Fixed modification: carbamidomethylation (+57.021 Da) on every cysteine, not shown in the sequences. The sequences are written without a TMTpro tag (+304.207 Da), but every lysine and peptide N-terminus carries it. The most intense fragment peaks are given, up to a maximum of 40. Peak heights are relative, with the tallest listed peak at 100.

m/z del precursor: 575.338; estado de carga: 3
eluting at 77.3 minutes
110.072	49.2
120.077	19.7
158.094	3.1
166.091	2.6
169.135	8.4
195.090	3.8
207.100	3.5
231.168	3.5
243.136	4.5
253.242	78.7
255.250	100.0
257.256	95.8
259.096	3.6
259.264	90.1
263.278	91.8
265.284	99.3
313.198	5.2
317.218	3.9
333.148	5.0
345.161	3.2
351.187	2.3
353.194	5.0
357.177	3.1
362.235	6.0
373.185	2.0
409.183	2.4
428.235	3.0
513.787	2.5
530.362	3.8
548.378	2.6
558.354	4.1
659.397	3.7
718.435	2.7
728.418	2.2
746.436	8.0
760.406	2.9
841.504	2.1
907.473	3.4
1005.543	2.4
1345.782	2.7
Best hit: GPVTSHGFSVK
Confidence in the match: highly likely
Competing matches: -
Mods: only the fixed ones
Elemental formula: C66[13C]14H128N16[15N]4O21
Share of listed intensity explained: 11%
Cleavages seen: 5 of 10
Observed mass: 1722.992 Da
Residues the ladder does not order: P2-V3, G7-K11
Fragment annotation: imm. H (110.072); b5 (746.436); b1 (362.235); b3 (558.354); a3 (530.362); b4 (659.397); a5 (718.435); b5-H2O (728.418); y5 (841.504)

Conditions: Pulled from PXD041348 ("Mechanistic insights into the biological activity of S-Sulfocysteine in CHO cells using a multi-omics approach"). Sample species: Cricetulus griseus. Sample conditions: run type: fraction series; strain: CHO-K1 GS; material: cells; extract: tryptic peptides, high pH reversed-phase fraction; fraction: fraction 4. Protease: trypsin. Data were collected on timsTOF Pro.